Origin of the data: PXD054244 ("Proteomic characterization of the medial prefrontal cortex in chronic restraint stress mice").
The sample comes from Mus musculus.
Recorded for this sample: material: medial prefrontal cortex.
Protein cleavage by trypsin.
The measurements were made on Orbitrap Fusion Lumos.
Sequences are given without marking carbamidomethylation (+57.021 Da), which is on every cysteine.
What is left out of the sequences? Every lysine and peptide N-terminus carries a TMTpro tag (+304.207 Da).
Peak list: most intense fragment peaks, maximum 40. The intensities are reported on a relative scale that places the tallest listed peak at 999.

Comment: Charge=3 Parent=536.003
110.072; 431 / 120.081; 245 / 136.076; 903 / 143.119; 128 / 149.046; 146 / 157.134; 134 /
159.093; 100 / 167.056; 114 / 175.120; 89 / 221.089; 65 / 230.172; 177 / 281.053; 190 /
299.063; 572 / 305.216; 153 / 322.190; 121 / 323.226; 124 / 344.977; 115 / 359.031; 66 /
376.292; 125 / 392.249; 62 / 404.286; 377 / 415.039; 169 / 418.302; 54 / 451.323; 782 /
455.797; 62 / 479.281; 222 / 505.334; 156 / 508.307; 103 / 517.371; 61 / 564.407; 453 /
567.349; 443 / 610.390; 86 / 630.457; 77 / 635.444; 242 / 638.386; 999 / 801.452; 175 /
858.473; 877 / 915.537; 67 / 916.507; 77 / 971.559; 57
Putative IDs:
1) VYAYGLALK [very high]
Molecular formula: C65[13C]14H126N12[15N]4O18
Theoretical neutral mass: 1604.9787 Da
Backbone bonds with an ion: 8 of 8
Precursor neutral mass: 1604.987 Da
Stretches of unproven order: none
Interpreted peaks: [(451.323, "y1 +K"), (564.407, "y2 +L"), (635.444, "y3 +A"), (404.286, "b1 +V"), (567.349, "b2 +Y"), (638.386, "b3 +A"), (801.452, "b4 +Y"), (858.473, "b5 +G"), (971.559, "b6 +L"), (376.292, "a1"), (610.390, "a3"), (136.076, "imm Y"), (305.216, "whole tag")]